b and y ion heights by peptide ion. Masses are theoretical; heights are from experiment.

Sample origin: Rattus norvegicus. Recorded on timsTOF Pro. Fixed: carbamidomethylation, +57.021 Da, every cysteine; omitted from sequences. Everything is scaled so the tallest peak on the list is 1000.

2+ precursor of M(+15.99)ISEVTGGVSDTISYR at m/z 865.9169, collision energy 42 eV
(576.270; 1000) (b5)
(677.317; 914) (b6)
(1155.564; 779) (y11)
(261.127; 771) (b2)
(1054.516; 567) (y10)
(538.298; 559) (y4)
(940.473; 472) (y8)
(841.405; 449) (y7)
(890.429; 417) (b9)
(425.214; 362) (y3)
(477.201; 346) (b4)
(1383.675; 339) (y13)
(1254.632; 299) (y12)
(997.495; 291) (y9)
(639.346; 276) (y5)
(1306.620; 252) (b13)
(348.159; 213) (b3)
(1470.707; 197) (y14)
(1092.488; 189) (b11)
(734.339; 181) (b7)
(754.373; 165) (y6)

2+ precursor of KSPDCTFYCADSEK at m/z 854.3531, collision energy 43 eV
(363.187; 1000) (y3)
(872.345; 874) (y7)
(709.282; 810) (y6)
(1019.414; 329) (y8)
(1492.572; 291) (y12)

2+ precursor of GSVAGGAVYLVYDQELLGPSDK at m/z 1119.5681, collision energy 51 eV
(599.315; 1000) (b8)
(503.246; 947) (y5)
(729.414; 598) (y7)
(616.330; 561) (y6)
(762.378; 508) (b9)
(986.515; 496) (y9)
(500.246; 455) (b7)
(372.188; 398) (b5)
(349.172; 374) (y3)
(974.531; 374) (b11)
(875.462; 358) (b10)
(858.457; 297) (y8)
(1476.758; 297) (y13)
(315.166; 232) (b4)
(1252.621; 215) (b13)
(1622.806; 207) (b16)
(446.225; 179) (y4)
(1137.594; 179) (b12)
(429.209; 175) (b6)
(1264.606; 163) (y11)
(1380.679; 163) (b14)
(1101.542; 159) (y10)
(1639.821; 114) (y14)
(1363.674; 89) (y12)
(262.140; 85) (y2)

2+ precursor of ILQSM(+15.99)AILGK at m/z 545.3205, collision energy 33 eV
(735.407; 1000) (y7)
(227.175; 599) (b2)
(355.234; 461) (b3)
(976.550; 449) (y9)
(442.266; 431) (b4)
(589.301; 305) (b5)
(863.466; 281) (y8)
(943.528; 192) (b9)

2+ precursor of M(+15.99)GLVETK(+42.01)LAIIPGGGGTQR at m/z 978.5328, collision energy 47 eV
(729.364; 1000) (y8)
(842.448; 434) (y9)
(318.148; 318) (b3)
(955.532; 307) (y10)
(1026.569; 269) (y11)
(1139.653; 215) (y12)
(461.247; 186) (y4)
(817.412; 184) (b7)
(1227.702; 182) (b11)
(1309.759; 175) (y13)
(417.217; 160) (b4)
(518.268; 158) (y5)
(1114.618; 149) (b10)
(546.259; 132) (b5)
(930.496; 132) (b8)
(1001.534; 130) (b9)
(1410.806; 130) (y14)
(575.290; 109) (y6)
(632.311; 101) (y7)
(647.307; 97) (b6)
(1539.849; 57) (y15)